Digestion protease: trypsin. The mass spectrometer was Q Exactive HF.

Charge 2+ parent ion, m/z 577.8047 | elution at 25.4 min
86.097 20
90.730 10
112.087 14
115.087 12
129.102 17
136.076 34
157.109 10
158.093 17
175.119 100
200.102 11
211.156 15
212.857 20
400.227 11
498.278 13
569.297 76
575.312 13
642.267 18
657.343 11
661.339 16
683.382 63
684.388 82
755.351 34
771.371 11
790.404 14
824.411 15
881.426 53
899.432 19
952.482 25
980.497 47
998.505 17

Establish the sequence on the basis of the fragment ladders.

The precursor sits at m/z 577.8047 with charge 2+, so the neutral mass is 1153.595 Da.

For the y series, read from the C-terminus and start from water plus a proton (19.018):
y1 175.119: +156.101 = R
y? 657.343: +482.224 = a stretch that the mass alone does not identify
y? 771.371: +114.028 = N
y? 899.432: +128.061 = Q
y? 998.505: +99.073 = V
Interval from the last y ion to the full peptide (MH+): 156.10 = R

Starting from a proton (1.007), the b series reads from the N-terminus:
b? 498.278: +497.271 = a stretch that the mass alone does not identify
b? 661.339: +163.061 = Y
b? 824.411: +163.072 = Y
b? 881.426: +57.015 = G
b? 980.497: +99.071 = V
What remains between the final b ion and the whole peptide (MH+, less water)? 156.09 = R

The peptide comes out as RVQNYYGVR, calculated mass 1153.599 Da.

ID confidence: 0.99
Assignments: imm. R-NH3 (112.09) | imm. Y (136.08) | y1-H2O (157.11) | y1-NH3 (158.09) | y1 (175.12) | b4 (498.28) | prec-NH3²⁺ (569.30) | y5 (657.34) | b5 (661.34) | y6 (771.37) | b6 (824.41) | b7 (881.43) | y7 (899.43) | b8 (980.50) | y8 (998.51)
Apparently also in the isolation window: TM(ox)GHAGAIVSGSAGTAQAK/3 at m/z 577.62, with y6 (575.31) | b7 (642.27) | b8 (755.35) | y9 (790.40)